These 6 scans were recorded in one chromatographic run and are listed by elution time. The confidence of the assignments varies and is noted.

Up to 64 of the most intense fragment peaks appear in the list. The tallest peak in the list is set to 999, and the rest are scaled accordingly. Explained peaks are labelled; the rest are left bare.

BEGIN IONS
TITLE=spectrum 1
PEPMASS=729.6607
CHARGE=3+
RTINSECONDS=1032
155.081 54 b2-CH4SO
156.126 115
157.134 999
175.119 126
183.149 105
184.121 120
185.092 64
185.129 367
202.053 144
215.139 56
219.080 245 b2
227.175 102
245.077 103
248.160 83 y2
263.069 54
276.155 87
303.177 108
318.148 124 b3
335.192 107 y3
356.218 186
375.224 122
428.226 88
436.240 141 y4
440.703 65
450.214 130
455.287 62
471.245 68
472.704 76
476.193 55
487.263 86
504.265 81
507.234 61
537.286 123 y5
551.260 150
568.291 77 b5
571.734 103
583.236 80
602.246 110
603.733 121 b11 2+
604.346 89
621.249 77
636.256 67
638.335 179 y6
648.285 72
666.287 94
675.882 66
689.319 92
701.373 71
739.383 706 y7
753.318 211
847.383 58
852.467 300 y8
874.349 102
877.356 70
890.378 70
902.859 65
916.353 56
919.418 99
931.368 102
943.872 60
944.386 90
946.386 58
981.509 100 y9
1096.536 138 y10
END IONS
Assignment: AM(+15.99)VIHGM(+31.99)DGMDEITTTTSTK - 0.50; else AM(+15.99)VIHGMDGM(+31.99)DEITTTTSTK - 0.35
Same sequence; the site is what is uncertain.

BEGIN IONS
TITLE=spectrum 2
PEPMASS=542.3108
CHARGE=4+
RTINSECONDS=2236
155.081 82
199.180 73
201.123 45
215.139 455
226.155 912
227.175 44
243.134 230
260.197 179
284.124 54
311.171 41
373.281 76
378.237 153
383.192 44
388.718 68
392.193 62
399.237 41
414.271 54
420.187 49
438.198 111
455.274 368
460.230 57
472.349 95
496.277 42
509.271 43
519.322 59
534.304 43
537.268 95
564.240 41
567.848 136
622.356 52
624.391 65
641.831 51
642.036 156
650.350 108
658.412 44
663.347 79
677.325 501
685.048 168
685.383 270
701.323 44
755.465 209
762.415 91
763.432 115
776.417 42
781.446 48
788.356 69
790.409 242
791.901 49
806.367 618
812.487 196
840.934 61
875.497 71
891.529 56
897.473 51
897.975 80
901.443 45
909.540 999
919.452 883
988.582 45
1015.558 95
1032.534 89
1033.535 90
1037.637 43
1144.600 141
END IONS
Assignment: no confident match

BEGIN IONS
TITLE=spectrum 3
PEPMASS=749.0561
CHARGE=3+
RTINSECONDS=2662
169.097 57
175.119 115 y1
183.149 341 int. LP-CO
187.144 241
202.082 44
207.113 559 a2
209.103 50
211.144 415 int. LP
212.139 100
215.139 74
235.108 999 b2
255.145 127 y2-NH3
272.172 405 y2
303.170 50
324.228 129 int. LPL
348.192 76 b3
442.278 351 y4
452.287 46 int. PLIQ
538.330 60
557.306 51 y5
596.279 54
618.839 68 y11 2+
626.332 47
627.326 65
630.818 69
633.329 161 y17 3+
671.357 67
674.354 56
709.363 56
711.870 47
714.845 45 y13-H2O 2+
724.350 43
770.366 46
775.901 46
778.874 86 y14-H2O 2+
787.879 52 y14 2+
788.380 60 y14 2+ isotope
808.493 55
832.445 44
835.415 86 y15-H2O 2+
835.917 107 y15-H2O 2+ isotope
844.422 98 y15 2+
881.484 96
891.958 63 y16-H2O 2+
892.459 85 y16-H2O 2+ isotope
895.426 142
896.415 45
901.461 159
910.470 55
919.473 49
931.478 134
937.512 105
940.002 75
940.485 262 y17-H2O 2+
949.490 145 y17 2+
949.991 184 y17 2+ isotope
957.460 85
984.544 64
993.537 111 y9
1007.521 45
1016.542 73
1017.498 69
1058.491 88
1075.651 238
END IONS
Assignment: YALPLIQGESRPPIEDGLPR and an aluminium ion in place of three protons (+23.958 Da), position not fixed by the fragments - 0.90

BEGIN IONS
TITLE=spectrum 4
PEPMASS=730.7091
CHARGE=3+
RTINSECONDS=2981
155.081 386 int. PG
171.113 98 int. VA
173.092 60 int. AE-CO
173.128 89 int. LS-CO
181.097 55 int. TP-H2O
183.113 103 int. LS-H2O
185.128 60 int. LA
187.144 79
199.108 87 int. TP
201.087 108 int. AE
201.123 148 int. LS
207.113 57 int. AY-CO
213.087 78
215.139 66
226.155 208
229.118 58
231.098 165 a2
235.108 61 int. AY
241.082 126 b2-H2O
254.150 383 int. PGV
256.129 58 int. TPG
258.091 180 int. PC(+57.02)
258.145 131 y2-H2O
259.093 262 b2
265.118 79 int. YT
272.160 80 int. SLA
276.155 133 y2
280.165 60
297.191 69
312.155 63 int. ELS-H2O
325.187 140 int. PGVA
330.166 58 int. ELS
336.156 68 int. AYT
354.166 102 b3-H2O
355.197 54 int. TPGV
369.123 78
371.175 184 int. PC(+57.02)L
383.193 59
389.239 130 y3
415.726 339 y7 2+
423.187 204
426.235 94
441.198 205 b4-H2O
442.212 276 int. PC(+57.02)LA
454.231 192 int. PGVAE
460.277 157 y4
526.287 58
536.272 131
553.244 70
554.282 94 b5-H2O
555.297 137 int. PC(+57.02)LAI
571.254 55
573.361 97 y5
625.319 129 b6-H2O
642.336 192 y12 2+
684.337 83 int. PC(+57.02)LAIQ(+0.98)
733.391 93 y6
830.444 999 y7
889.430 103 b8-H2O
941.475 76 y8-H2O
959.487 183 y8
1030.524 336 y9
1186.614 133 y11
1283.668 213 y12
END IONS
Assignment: EELSLAYTPGVAEPC(+57.02)LAIQ(+0.98)K - 0.99
Modified residues: carbamidomethylation on C15 and deamidation on Q19
Molecular formula: C97H156N22O33S
Cleavages seen: 11 of 19

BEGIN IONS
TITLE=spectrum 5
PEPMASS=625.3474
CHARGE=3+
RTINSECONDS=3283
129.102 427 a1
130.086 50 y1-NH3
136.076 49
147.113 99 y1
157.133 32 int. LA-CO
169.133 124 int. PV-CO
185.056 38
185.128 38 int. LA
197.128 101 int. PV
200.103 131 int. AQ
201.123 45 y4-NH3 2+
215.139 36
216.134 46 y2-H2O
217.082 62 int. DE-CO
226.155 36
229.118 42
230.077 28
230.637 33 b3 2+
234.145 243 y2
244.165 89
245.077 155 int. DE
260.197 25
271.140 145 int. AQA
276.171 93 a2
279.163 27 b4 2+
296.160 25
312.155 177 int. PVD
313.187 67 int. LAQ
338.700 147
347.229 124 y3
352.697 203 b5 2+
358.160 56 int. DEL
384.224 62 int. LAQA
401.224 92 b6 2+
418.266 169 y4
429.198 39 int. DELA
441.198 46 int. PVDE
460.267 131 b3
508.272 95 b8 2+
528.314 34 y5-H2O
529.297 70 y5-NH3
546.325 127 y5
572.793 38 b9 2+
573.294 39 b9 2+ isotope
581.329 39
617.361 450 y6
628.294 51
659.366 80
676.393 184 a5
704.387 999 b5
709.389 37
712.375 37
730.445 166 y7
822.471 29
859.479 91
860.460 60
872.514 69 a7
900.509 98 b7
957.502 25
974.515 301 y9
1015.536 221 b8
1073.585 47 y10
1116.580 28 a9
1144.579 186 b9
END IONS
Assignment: (+57.02)-VFRPFPVDELAQALSK - 0.70

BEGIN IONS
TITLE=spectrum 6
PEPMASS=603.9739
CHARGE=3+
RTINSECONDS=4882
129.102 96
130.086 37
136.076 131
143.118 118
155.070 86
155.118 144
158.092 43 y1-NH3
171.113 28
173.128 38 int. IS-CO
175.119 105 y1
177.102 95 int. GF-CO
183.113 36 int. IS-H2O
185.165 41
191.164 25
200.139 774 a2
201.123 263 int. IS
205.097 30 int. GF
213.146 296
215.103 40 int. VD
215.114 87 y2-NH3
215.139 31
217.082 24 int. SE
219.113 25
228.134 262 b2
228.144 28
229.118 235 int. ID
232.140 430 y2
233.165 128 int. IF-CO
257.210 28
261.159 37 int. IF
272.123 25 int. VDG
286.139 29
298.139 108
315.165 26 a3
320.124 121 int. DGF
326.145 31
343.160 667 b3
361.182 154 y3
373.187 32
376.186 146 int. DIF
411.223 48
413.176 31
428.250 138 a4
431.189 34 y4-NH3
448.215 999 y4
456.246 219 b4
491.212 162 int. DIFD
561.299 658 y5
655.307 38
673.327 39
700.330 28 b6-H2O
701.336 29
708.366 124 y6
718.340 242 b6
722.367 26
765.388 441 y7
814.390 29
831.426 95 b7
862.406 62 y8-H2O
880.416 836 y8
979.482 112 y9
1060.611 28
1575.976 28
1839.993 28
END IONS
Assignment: (+57.02)-GIDIFDLVDGFISEGR - 0.70

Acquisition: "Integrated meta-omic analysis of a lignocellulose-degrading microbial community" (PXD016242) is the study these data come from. Recorded for this sample: organism: SEM1b microbial consortium (Ruminiclostridium thermocellum, Coprothermobacter proteolyticus, Methanothermobacter thermautotrophicus and others); material: cells from culture; medium: spruce cellulose medium; time: 23 h. Cleavage enzyme: trypsin. Precursors were fragmented using HCD; instrument: Q Exactive.